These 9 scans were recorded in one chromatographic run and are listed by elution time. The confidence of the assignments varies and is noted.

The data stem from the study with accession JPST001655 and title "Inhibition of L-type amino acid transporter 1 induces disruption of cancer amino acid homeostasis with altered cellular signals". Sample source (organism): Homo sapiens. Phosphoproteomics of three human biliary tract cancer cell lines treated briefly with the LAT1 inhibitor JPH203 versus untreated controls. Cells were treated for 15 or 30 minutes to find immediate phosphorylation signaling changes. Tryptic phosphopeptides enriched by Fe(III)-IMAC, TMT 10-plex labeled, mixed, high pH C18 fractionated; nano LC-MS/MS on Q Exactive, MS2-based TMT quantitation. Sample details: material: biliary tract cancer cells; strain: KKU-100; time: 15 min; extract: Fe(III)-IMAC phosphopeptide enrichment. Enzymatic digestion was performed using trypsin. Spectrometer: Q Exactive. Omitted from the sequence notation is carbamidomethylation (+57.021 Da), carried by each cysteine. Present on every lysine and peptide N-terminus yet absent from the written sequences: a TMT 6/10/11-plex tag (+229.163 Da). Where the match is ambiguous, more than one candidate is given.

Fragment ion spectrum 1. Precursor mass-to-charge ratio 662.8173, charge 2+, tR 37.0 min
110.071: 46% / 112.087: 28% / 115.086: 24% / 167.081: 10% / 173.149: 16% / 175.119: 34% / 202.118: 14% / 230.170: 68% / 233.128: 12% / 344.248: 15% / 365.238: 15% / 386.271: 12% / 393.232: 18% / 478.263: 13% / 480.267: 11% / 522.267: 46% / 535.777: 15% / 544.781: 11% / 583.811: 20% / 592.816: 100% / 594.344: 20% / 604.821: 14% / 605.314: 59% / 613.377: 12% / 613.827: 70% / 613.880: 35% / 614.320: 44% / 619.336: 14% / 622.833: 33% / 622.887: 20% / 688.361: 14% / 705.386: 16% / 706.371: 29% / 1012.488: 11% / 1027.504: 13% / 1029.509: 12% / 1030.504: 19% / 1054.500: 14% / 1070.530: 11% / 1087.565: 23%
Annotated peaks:
613.827	prec-H3PO4(2+)
230.170	intact tag
522.267	y_4
175.119	y_1
112.087	imm. R-NH3
393.232	b_1
705.386	b_4-H3PO4
365.238	a_1
619.336	b_3-NH3
480.267	b_2
Peptide: YSRS(ph)PYSR
Estimated probability: 95%

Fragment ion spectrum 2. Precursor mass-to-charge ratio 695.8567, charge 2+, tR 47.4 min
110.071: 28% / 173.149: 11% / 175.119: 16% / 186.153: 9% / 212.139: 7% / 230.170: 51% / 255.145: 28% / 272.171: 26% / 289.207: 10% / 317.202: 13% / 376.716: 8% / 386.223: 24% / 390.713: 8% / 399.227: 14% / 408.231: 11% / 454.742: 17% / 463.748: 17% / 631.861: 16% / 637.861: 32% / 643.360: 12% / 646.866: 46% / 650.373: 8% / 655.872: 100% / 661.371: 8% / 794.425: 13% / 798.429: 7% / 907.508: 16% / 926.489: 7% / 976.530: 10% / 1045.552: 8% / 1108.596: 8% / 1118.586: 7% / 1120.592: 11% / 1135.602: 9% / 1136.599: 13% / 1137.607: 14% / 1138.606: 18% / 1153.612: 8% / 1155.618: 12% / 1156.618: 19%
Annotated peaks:
230.170	intact tag
646.866	prec-H3PO4(2+)
110.071	imm. H
255.145	y_2-NH3
272.171	y_2
386.223	b_2-H3PO4
454.742	b_7-H3PO4(2+)
175.119	y_1
907.508	y_8
317.202	b_1
794.425	y_7
643.360	b_5-H3PO4
289.207	a_1
976.530	y_9-H3PO4
650.373	y_5
390.713	b_6-H3PO4(2+)
Peptide: SS(ph)LGSHQLPR
Estimated probability: 98%

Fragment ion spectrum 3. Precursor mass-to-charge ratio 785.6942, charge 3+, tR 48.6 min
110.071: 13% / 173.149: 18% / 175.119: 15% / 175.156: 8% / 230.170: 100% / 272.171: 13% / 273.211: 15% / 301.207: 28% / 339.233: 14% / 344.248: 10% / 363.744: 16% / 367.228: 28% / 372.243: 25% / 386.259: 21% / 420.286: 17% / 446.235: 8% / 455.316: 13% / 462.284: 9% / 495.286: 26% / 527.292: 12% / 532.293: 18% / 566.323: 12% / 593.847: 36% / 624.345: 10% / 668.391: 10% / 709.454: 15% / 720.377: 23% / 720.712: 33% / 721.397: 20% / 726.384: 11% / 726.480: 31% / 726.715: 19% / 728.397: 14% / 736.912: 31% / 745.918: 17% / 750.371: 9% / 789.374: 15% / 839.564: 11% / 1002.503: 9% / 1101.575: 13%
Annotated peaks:
230.170	intact tag
726.480	y_4
367.228	b_1
495.286	b_2
420.286	y_5(2+)
363.744	y_4(2+)
175.119	y_1
709.454	y_4-NH3
339.233	a_1
272.171	y_2
110.071	imm. H
566.323	b_3
839.564	y_5
750.371	b_5-H3PO4
Peptide: HQAS(ph)DS(ph)ENEELPKPR
Estimated probability: 99%

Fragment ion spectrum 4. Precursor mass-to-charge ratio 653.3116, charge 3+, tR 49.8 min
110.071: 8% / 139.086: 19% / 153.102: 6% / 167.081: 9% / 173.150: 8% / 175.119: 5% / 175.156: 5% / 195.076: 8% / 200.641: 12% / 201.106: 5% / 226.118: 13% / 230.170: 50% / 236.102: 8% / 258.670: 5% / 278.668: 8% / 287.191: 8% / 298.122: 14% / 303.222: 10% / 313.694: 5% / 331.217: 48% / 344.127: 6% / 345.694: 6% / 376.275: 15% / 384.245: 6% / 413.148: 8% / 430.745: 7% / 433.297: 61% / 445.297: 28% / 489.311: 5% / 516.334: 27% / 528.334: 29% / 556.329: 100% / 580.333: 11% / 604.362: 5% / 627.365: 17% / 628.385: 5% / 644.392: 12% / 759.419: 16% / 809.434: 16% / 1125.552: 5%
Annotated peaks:
556.329	b_3
433.297	y_2
230.170	intact tag
331.217	b_1
528.334	a_3
516.334	y_3-CH4SO
759.419	y_5-CH4SO
809.434	b_6-H3PO4
376.275	y_1
226.118	PQ internal
644.392	y_4-CH4SO
580.333	y_3
303.222	a_1
344.127	PMD internal
Peptide: TPQPSS(ph)PMDQM(ox)GK
Estimated probability: 75%
Competing matches: TPQPS(ph)SPMDQM(ox)GK 20%

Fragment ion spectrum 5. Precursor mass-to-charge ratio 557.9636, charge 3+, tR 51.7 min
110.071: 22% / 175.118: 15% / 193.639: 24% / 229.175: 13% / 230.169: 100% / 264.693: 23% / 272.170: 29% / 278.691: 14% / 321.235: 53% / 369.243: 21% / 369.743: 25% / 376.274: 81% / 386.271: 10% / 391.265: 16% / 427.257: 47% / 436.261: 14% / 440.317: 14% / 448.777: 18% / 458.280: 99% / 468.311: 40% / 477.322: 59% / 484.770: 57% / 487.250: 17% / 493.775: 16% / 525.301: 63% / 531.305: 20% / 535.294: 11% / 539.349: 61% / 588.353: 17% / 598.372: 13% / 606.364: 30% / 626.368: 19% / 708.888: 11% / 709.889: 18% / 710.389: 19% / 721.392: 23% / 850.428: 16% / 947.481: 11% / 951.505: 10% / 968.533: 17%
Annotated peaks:
230.169	intact tag
376.274	y_1
525.301	prec-H3PO4(3+)
539.349	b_3-NH3
477.322	y_2
484.770	b_7-H3PO4(2+)
427.257	b_6-H3PO4(2+)
468.311	b_2-NH3
606.364	y_3
369.743	b_5-H3PO4(2+)
193.639	b_1(2+)
721.392	y_4
968.533	b_7-H3PO4
588.353	y_3-H2O
278.691	b_3(2+)
386.271	b_1
Peptide: RVALS(ph)DDETK
Estimated probability: 99%

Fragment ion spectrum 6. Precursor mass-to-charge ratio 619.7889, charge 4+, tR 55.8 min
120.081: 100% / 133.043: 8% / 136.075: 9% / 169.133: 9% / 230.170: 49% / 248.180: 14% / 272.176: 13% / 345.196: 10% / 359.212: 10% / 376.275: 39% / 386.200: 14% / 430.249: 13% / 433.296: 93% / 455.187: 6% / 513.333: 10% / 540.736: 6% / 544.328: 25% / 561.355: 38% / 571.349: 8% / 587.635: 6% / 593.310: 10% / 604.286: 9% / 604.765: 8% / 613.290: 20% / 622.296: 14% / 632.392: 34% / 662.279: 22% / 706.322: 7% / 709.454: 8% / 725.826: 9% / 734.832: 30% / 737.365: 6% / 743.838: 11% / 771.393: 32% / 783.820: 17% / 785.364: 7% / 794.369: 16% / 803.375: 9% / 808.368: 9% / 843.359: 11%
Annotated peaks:
120.081	imm. F
433.296	y_2
230.170	intact tag
376.275	y_1
561.355	y_3
632.392	y_4
771.393	b_6-H3PO4
734.832	b_14-H3PO4(2+)
544.328	y_3-NH3
662.279	b_11(2+)
613.290	b_11-H3PO4(2+)
783.820	b_14(2+)
386.200	b_6-H3PO4(2+)
345.196	b_1
808.368	b_15-H3PO4(2+)
604.765	b_10(2+)
706.322	b_13-H3PO4(2+)
455.187	PGGQD internal
540.736	b_9(2+)
Peptide: DGGRSS(ph)PGGQDEGGFMAQGK
Estimated probability: 80%
Competing matches: DGGRS(ph)SPGGQDEGGFMAQGK 20%

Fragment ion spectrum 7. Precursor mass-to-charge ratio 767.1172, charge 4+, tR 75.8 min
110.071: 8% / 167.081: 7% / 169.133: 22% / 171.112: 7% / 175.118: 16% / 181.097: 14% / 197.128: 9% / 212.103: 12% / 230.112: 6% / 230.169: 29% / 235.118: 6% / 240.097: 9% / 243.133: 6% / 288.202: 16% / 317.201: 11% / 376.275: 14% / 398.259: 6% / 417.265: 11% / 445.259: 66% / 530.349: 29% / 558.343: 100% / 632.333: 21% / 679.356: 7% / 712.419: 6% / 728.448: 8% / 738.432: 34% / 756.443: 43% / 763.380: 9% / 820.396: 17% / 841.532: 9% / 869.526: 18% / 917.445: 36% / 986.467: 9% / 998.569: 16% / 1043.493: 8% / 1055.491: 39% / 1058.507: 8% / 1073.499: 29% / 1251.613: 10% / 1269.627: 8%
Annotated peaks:
558.343	b_3
445.259	b_2
756.443	b_5
917.445	y_8
738.432	b_5-H2O
230.169	intact tag
1073.499	y_10-H3PO4
530.349	a_3
169.133	PV-CO internal
632.333	y_5
869.526	b_6
820.396	y_7
288.202	y_2
998.569	b_7
175.118	y_1
212.103	NP internal
317.201	b_1
417.265	a_2
986.467	y_9-H3PO4
841.532	a_6
763.380	y_6
197.128	PV internal
728.448	a_5
1269.627	y_12-H3PO4
243.133	LE internal
230.112	TQ internal
Peptide: SQLPTLEQDGGTQNPVSS(ph)PGMSQELR
Estimated probability: 95%

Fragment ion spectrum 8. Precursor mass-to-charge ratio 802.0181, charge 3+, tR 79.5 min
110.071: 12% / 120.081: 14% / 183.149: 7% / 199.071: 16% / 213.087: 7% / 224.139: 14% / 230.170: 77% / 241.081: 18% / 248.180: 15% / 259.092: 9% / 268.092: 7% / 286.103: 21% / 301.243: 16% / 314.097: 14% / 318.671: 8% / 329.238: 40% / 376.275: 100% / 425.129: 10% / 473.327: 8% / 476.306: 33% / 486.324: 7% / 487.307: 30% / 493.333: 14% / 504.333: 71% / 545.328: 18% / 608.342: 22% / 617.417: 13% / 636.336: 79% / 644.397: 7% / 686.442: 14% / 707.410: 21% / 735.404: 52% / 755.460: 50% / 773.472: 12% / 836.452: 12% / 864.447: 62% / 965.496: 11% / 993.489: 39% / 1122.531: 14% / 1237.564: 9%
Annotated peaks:
376.275	y_1
636.336	b_3
230.170	intact tag
504.333	y_2
864.447	b_5
735.404	b_4
329.238	b_1
993.489	b_6
476.306	b_2
487.307	y_2-NH3
608.342	a_3
707.410	a_4
241.081	EE-H2O internal
301.243	a_1
686.442	y_4-H3PO4
1122.531	b_7
120.081	imm. F
617.417	y_3
773.472	y_5-H3PO4
836.452	a_5
965.496	a_6
259.092	EE internal
1237.564	b_8
486.324	y_2-H2O
Peptide: VFCVEEEDS(ph)ESS(ph)LQK
Estimated probability: 80%
Competing matches: VFCVEEEDS(ph)ES(ph)SLQK 15%

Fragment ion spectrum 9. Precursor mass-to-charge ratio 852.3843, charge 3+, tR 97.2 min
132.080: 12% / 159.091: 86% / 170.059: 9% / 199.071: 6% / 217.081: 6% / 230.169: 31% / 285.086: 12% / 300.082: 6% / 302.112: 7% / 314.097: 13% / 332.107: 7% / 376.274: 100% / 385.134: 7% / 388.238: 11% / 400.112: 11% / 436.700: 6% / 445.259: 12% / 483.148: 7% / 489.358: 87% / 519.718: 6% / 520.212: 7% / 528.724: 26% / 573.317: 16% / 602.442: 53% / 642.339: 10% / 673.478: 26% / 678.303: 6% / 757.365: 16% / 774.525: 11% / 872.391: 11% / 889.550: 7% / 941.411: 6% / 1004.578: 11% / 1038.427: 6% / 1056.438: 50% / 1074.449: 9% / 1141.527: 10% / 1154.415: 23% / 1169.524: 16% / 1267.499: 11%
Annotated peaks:
376.274	y_1
489.358	y_2
159.091	imm. W
602.442	y_3
230.169	intact tag
673.478	y_4
1154.415	b_9-H3PO4
757.365	b_6-H3PO4
573.317	b_4
314.097	DDT-H2O internal
445.259	b_3
388.238	b_2
774.525	y_5
872.391	b_7-H3PO4
1267.499	b_10-H3PO4
1004.578	y_7
642.339	b_5-H3PO4
302.112	WD internal
332.107	DDT internal
889.550	y_6
217.081	DT internal
199.071	DT-H2O internal
Peptide: GTGQS(ph)DDS(ph)DIWDDTALIK
Estimated probability: 99%